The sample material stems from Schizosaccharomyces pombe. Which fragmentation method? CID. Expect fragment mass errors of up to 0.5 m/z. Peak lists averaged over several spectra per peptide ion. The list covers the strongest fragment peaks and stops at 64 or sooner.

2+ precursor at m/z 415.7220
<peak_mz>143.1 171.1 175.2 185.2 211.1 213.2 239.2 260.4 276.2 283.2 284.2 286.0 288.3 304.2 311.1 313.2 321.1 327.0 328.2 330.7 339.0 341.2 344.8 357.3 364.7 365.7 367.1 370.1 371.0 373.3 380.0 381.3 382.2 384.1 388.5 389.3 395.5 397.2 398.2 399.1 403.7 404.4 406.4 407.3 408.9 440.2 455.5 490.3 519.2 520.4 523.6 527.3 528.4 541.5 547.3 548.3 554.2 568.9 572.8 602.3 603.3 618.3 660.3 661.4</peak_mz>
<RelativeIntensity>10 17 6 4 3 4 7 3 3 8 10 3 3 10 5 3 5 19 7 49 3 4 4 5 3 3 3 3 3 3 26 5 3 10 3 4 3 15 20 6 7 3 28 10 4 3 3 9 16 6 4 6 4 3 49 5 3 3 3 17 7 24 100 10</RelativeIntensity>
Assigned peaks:
175.2 → y1+ +R
304.2 → y2+ +E
490.3 → y4+ +AD
547.3 → y5+ +G
660.3 → y6+ +L
330.7 → y6++
171.1 → b2+ +AV
284.2 → b3+ +L
341.2 → b4+ +G
527.3 → b6+ +AD
143.1 → a2+
548.3 → y5+ iso1
661.4 → y6+ iso1
Sequences that fit:
* AVLGADER | high
From protein: Pre-mRNA-splicing factor brr2 (brr2, Q9UT24)
Residues: 492-499
Species: Schizosaccharomyces pombe